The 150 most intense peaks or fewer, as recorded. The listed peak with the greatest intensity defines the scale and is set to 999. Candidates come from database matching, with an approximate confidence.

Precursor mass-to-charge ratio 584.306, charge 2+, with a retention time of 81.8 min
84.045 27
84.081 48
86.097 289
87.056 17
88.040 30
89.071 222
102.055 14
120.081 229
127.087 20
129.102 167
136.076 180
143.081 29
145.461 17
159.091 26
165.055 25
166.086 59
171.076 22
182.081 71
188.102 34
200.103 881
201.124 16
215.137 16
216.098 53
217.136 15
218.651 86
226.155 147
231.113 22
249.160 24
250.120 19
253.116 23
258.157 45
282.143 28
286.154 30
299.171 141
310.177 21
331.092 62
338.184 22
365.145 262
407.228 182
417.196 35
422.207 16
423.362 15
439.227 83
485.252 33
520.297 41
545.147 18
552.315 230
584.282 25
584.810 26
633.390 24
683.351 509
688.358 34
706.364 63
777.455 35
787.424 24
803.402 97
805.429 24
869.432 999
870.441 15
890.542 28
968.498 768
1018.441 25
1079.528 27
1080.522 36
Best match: AQVWMITRY (confident, 99%)
Modified residues: none | Formula: C54H82N14O13S | Share of listed intensity explained: 65% | Bond coverage: 7 of 8 | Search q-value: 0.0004 | Taxon: Homo sapiens | Neutral mass: 1166.597 Da | Order not fixed by the main ion series: A1-Q2
Fragment assignments:
84.045 imm Q-NH3
86.097 imm L/I
136.076 imm Y
159.091 imm W
182.081 y1
200.103 b2
215.137 int. IT
258.157 int. TR
282.143 b3-NH3
286.154 int. VW
299.171 b3
338.184 y2
417.196 int. VWM
422.207 y3-NH3
439.227 y3
485.252 b4
552.315 y4
683.351 y5
869.432 y6
870.441 y6 isotope
968.498 y7
1079.528 y8-NH3

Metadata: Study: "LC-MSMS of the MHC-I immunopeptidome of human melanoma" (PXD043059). The specimen is from Homo sapiens. No enzymatic digestion preceded the measurement of these peptides. The mass spectrometer used for acquisition was orbitrap.